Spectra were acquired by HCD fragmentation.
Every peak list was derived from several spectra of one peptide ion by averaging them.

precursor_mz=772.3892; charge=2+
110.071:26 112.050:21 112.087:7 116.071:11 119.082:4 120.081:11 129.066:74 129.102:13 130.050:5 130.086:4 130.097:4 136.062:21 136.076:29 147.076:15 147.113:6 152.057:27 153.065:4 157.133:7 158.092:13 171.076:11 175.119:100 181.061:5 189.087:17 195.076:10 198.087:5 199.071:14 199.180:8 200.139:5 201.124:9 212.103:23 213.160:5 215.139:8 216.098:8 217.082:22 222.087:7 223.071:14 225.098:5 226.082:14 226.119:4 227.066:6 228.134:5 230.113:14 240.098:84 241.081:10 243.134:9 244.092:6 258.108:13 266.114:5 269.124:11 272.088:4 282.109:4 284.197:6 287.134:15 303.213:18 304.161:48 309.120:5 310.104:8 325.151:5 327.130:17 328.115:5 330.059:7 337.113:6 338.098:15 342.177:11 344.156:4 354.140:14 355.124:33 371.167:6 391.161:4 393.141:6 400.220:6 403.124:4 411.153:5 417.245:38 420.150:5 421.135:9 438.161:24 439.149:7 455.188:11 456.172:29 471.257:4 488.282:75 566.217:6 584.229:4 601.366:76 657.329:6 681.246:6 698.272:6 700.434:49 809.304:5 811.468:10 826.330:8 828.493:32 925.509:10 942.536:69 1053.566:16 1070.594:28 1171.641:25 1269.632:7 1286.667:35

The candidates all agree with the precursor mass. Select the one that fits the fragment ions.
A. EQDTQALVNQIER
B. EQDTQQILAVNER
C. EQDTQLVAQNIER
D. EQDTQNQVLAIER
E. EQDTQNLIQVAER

EQDTQNQVLAIER (D). Matches (b and y ions) = 8 for A, 7 for B, 8 for C, 12 for D and 8 for E.

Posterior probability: 99%
What each peak is: 112.09 imm. R-NH3; 158.09 y1-NH3; 175.12 y1; 189.09 int DT-CO; 199.07 int DT-H2O; 200.14 int QV-CO; 213.16 int VL; 215.14 int IE-CO; 216.10 int QD-CO; 217.08 int DT; 228.13 int QV; 230.11 a2; 240.10 b2-H2O; 241.08 b2-NH3; 243.13 int IE; 244.09 int QD; 258.11 b2; 284.20 int VLA; 287.13 y2-NH3; 304.16 y2; 342.18 int NQV; 344.16 int TQN; 355.12 b3-H2O; 371.17 int QNQ; 400.22 y3-NH3; 417.25 y3; 456.17 b4-H2O; 471.26 y4-NH3; 488.28 y4; 584.23 b5-H2O; 601.37 y5; 698.27 b6-H2O; 700.43 y6; 811.47 y7-NH3; 826.33 b7-H2O; 828.49 y7; 925.51 y8-NH3; 942.54 y8; 1053.57 y9-NH3; 1070.59 y9; 1171.64 y10; 1269.63 y11-NH3; 1286.67 y11